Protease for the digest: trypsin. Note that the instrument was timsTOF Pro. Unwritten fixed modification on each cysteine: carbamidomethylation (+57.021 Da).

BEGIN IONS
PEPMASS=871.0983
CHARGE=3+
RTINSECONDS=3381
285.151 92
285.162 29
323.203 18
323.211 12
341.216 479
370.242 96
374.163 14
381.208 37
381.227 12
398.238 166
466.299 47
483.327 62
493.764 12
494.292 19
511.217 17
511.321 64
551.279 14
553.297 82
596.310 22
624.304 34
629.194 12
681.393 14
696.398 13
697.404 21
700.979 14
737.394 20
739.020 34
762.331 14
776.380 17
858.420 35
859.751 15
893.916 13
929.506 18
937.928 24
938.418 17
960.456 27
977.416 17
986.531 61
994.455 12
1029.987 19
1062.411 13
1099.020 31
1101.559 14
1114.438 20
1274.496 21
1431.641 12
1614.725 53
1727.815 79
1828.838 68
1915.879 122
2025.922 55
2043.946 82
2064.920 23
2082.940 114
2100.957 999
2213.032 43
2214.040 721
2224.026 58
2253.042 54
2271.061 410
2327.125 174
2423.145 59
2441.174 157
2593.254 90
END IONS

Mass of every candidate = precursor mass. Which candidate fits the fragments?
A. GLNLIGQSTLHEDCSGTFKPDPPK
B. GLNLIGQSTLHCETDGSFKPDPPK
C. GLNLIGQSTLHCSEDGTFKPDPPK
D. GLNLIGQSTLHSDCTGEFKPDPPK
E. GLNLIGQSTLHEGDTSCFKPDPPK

Answer: C

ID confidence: 0.99
Peak labels: b3 285.151, y3 341.216, a4 370.242, int. GQST 374.163, b4-NH3 381.208, b4 398.238, a5 483.327, y9++ 493.764, b5-NH3 494.292, b5 511.321, y10++ 551.279, y5 553.297, y6 681.393, b7 696.398, y21+++ 776.380, y8 929.506, y9 986.531, b19++ 1029.987, y20-NH3++ 1099.020, y10 1101.559, y14 1614.725, y15 1727.815, y16 1828.838, y17 1915.879, y18-H2O 2025.922, y18 2043.946, y19-H2O 2082.940, y19 2100.957, y20 2214.040, b21-H2O 2253.042, b21 2271.061, y21 2327.125, y22-H2O 2423.145, y22 2441.174